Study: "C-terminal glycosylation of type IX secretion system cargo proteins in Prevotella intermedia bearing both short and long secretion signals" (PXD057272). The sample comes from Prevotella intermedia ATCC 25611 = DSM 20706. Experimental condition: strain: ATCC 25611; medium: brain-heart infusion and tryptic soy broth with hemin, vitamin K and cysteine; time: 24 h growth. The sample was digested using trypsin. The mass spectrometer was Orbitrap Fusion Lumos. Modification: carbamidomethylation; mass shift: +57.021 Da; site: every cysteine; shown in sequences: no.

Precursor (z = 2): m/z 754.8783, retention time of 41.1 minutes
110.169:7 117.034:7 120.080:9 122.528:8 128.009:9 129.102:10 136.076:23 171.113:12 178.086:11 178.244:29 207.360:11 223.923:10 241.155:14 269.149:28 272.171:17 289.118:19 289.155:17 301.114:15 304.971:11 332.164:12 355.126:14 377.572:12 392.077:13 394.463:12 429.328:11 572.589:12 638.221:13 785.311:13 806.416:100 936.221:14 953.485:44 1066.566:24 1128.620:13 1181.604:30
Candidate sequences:
1. AANADLFPNSIYGR	90%
Calculated mass: 1507.7419 Da
Precursor mass error: +0.1 ppm
Intensity explained: 41%
Cleavages seen: 4 of 13
Precursor neutral mass: 1507.742 Da
Stretches of unproven order: A1-A4, P8-R14
Fragment assignments:
- y7, 806.416
- y8, 953.485
- y9, 1066.566
- y10, 1181.604
- internal-NAD, 301.114
- Imm-F, 120.080
- Imm-Y, 136.076